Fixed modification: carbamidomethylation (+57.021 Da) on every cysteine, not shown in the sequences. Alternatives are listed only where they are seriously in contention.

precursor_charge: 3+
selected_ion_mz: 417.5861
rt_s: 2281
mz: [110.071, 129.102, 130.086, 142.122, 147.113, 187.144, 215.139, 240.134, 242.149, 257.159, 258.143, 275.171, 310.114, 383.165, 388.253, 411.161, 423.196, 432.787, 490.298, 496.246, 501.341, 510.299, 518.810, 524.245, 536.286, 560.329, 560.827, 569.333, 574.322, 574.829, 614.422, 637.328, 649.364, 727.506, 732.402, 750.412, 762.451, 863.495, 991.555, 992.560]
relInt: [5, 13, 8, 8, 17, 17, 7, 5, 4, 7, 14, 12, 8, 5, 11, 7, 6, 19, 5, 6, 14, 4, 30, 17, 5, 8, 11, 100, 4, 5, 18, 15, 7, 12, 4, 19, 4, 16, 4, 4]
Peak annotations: 147.113 [y1+ +K], 275.171 [y2+ +Q], 388.253 [y3+ +L], 501.341 [y4+ +L], 614.422 [y5+ +I], 727.506 [y6+ +L], 432.787 [y7++ +H], 490.298 [y8++ +D], 518.810 [y9++ +G], 569.333 [y10++ +T], 215.139 [b2+ +IT], 524.245 [b5+ +GDH], 637.328 [b6+ +L], 750.412 [b7+ +I], 863.495 [b8+ +L], 129.102 [y1-H2O+], 130.086 [y1-NH3+], 257.159 [y2-H2O+], 258.143 [y2-NH3+], 510.299 [y9-NH3++], 560.329 [y10-H2O++], 732.402 [b7-H2O+], 187.144 [a2+], 496.246 [a5+], 242.149 [int LQ], 310.114 [int GDH], 411.161 [int TGDH], 423.196 [int GDHL], 110.071 [immonium H], 560.827 [y10-H2O++ isotope]
Likeliest peptide: ITGDHLILLQK
Conf.: very strong
Also possible: none
Modifications: none; Theoretical neutral mass: 1249.7394 Da; Explained intensity: 89%; Neutral mass: 1249.736 Da; Order not shown by the fragments: none

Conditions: The sample: run type: standard. Ion dissociation was performed by HCD. No biological sample was used; the peptides were synthesised.